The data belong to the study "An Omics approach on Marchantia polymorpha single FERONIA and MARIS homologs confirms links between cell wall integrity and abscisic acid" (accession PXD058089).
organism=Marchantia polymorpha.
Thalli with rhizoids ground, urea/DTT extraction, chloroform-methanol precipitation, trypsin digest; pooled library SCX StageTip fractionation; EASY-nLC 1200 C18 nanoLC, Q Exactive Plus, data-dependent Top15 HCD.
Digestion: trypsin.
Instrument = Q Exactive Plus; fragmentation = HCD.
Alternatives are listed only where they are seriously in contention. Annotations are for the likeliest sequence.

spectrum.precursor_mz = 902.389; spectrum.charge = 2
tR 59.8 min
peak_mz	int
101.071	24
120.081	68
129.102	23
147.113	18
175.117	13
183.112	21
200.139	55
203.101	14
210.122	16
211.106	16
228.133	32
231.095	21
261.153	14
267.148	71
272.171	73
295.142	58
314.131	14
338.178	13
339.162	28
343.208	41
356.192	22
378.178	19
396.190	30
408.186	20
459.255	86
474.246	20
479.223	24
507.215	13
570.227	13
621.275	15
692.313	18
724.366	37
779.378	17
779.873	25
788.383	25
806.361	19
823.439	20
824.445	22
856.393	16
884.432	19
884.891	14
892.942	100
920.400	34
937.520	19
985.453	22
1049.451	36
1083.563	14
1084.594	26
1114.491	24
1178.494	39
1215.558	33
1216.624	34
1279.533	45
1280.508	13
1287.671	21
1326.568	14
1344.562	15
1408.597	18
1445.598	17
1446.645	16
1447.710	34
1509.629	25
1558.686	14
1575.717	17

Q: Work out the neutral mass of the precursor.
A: Neutral mass = 2 × (m/z − 1.00728) = 1802.763 Da.

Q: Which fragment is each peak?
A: 272.17 -> y2+, 267.15 -> a2+, 120.08 -> Imm-F, 295.14 -> b2+, 1279.53 -> y11+, 343.21 -> y3+, 1178.49 -> y10+, 1049.45 -> y9+, 920.40 -> y8+, 396.19 -> b3+, 1509.63 -> y13+, 1114.49 -> y10-CH4SO+, 985.45 -> y9-CH4SO+, 474.25 -> y4+, 806.36 -> y7+, 378.18 -> b3-H2O+, 692.31 -> y6+, 1408.60 -> y12+, 621.28 -> y5+, 507.22 -> b4-H2O+, 175.12 -> y1+

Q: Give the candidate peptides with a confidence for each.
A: FFTETEENNAM(ox)MAPR 90% / FFTETEENNAMM(ox)APR 5%
Too few site-determining ions to place the modification firmly.
Probably mixed in: QVQC(cam)AMFIVHQPTNK [z=2] - 147.11 -> y1+, 228.13 -> b2+, 261.15 -> y2+, 356.19 -> b3+, 459.26 -> y4+, 724.37 -> y6+, 823.44 -> y7+